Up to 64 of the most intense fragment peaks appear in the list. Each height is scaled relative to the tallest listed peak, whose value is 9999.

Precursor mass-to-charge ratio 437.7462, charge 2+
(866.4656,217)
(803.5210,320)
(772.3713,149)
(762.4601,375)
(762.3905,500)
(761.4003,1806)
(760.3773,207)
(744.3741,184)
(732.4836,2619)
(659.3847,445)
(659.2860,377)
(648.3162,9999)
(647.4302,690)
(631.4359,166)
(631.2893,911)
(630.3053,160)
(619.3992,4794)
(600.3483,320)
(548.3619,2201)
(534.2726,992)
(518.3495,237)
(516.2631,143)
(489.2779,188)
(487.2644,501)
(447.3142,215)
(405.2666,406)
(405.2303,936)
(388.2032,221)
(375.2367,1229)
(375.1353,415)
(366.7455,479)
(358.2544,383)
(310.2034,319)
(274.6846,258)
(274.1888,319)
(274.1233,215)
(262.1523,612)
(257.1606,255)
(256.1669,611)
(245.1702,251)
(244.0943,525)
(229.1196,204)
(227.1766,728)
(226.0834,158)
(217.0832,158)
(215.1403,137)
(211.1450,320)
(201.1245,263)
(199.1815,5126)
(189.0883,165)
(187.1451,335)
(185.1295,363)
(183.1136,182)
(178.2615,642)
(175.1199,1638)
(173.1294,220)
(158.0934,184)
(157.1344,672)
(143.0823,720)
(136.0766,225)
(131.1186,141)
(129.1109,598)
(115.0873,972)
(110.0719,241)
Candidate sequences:
  LINEMVR - near certain, 99%
Chemical formula: C37H67N11O11S; Calculated monoisotopic mass: 873.4742 Da; Precursor error: +4.1 ppm; Explained intensity: 49%; From protein: Probable aspartate racemase protein (RHE_CH02763, Q2K6K4); Order not fixed by the main ion series: none
Peak labels:
(866.4656,217) [?]
(803.5210,320) [?]
(772.3713,149) [?]
(762.4601,375) [?]
(762.3905,500) [?]
(761.4003,1806) [y6]
(760.3773,207) [?]
(744.3741,184) [y6-NH3]
(732.4836,2619) [?]
(659.3847,445) [?]
(659.2860,377) [?]
(648.3162,9999) [y5]
(647.4302,690) [?]
(631.4359,166) [?]
(631.2893,911) [y5-NH3]
(630.3053,160) [y5-H2O]
(619.3992,4794) [?]
(600.3483,320) [?]
(548.3619,2201) [?]
(534.2726,992) [y4]
(518.3495,237) [?]
(516.2631,143) [y4-H2O]
(489.2779,188) [?]
(487.2644,501) [?]
(447.3142,215) [?]
(405.2666,406) [?]
(405.2303,936) [y3]
(388.2032,221) [y3-NH3]
(375.2367,1229) [?]
(375.1353,415) [NEM internal]
(366.7455,479) [?]
(358.2544,383) [?]
(310.2034,319) [?]
(274.6846,258) [?]
(274.1888,319) [y2]
(274.1233,215) [?]
(262.1523,612) [?]
(257.1606,255) [y2-NH3]
(256.1669,611) [?]
(245.1702,251) [?]
(244.0943,525) [NE internal]
(229.1196,204) [?]
(227.1766,728) [b2]
(226.0834,158) [NE-H2O internal]
(217.0832,158) [?]
(215.1403,137) [?]
(211.1450,320) [?]
(201.1245,263) [?]
(199.1815,5126) [a2]
(189.0883,165) [?]
(187.1451,335) [?]
(185.1295,363) [?]
(183.1136,182) [?]
(178.2615,642) [?]
(175.1199,1638) [y1]
(173.1294,220) [?]
(158.0934,184) [y1-NH3]
(157.1344,672) [?]
(143.0823,720) [?]
(136.0766,225) [?]
(131.1186,141) [?]
(129.1109,598) [?]
(115.0873,972) [?]
(110.0719,241) [?]

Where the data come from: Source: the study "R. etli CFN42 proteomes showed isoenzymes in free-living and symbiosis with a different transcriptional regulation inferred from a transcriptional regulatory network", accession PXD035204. Sample source (organism): Rhizobium etli CFN 42. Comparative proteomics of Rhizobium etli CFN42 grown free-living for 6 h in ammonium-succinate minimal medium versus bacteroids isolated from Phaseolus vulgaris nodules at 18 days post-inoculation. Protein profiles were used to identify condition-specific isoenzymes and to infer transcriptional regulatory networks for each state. Sample conditions: strain: CFN42; material: bacteroids from root nodules; setting: symbiosis with Phaseolus vulgaris; time: 18 days post-inoculation. Enzyme: trypsin. MS2 spectra: HCD, acquired on LTQ.